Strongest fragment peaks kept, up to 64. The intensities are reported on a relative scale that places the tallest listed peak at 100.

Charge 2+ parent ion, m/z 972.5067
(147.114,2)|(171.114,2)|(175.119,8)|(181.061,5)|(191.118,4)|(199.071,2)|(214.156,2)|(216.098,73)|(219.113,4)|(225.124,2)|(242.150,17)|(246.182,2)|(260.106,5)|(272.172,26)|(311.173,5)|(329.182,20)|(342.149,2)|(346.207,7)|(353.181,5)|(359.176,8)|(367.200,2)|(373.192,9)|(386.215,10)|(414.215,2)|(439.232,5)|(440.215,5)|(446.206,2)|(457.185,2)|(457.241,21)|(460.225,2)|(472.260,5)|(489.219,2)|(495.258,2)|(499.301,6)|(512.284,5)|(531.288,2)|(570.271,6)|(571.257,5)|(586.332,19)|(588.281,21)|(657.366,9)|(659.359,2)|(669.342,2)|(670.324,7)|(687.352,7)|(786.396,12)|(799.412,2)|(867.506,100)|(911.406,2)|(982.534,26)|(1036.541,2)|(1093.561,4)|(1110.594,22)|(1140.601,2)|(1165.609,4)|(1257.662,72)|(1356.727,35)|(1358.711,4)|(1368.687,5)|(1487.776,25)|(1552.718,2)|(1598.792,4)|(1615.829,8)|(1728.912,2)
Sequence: SQIQMVFQDPLASLNPR
Probability correct: 99%
Molecular formula: C85H138N24O26S | Calculated monoisotopic mass: 1942.9935 Da | Precursor error: +2.8 ppm | Bond coverage: 14 of 16 | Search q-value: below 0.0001 | Protein match: Oligopeptide/dipeptide ABC transporter, ATPase subunit (Pden_1324, A1B1N5) | Protein positions: 96-112 | Organism: Paracoccus denitrificans | Order not fixed by the main ion series: S1-Q2, P10-L11
Peak labels: 175.12 is y1, 272.17 is y2, 386.22 is y3, 499.30 is y4, 586.33 is y5, 657.37 is y6, 867.51 is y8, 982.53 is y9, 1110.59 is y10, 1257.66 is y11, 1356.73 is y12, 1487.78 is y13, 1615.83 is y14, 1728.91 is y15, 216.10 is b2, 329.18 is b3, 457.24 is b4, 588.28 is b5, 687.35 is b6, 1093.56 is y10-NH3, 1598.79 is y14-NH3, 799.41 is y14-H2O^2, 199.07 is b2-NH3, 311.17 is b3-H2O, 439.23 is b4-H2O, 440.22 is b4-NH3, 570.27 is b5-H2O, 571.26 is b5-NH3, 669.34 is b6-H2O, 670.32 is b6-NH3, 659.36 is a6, 214.16 is internal QI-CO, 242.15 is internal QI, 260.11 is internal QM, 359.18 is internal QMV, 373.19 is internal IQM, 472.26 is internal IQMV

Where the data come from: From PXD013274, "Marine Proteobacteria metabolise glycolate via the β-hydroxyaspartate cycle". Sampled organism(s): Paracoccus denitrificans PD1222. Experimental condition: strain: PD1222; material: cells; time: mid-exponential phase; extract: SDS lysate, tryptic peptides (SP3). The peptides result from digestion with trypsin. For these measurements the instrument was Q Exactive.